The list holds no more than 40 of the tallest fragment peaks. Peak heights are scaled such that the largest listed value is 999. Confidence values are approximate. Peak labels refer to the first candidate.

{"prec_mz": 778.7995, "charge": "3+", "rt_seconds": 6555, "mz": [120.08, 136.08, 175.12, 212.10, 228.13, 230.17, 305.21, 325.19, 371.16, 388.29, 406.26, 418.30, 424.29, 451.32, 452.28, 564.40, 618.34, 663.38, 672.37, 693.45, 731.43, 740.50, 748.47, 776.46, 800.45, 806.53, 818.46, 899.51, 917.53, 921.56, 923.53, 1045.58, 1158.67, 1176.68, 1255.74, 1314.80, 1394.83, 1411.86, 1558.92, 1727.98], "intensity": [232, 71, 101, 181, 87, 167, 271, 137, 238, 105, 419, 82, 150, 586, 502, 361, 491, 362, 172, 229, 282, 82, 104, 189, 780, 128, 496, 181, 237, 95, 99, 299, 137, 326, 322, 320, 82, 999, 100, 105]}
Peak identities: 120.08 immonium F; 175.12 y(1); 305.21 whole tag; 325.19 PNL internal; 424.29 a(1); 452.28 b(1); 663.38 b(3); 672.37 y(6); 740.50 PPLK(+304.21) internal; 748.47 a(4); 776.46 b(4); 923.53 b(5); 1314.80 y(9); 1394.83 y(10)-17; 1411.86 y(10); 1558.92 y(11)
Candidates, best first:
* (+304.21)-FPNLFPPLK(+304.21)PETVAR, 0.99
Mods: a TMTpro tag on the N-terminus and a TMTpro tag on K9
Elemental formula: C99[13C]14H178N22[15N]4O26
Explained intensity: 38%
Cleavages seen: 7 of 14
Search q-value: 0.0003
Source protein: Short-chain dehydrogenase/reductase 3 (Dhrs3, O88876)
Residues: 234-248
Residues the ladder does not order: P2-N3, P7-K9, P10-A14
Probable co-eluting peptide: (+304.21)-TPDLSVQLPSADLELK(+304.21) (3+, m/z 778.78): 451.32 y(1); 564.40 y(2); 618.34 b(3); 693.45 y(3); 731.43 b(4); 806.53 y(4); 818.46 b(5); 917.53 b(6); 921.56 y(5); 1045.58 b(7); 1158.67 b(8); 1176.68 y(8)

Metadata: Taxon: Mus musculus. Sample conditions: material: chondrocytes; extract: total protein (unenriched); fraction: 04. Protein digestion was performed with trypsin. The instrument was Orbitrap Fusion Lumos.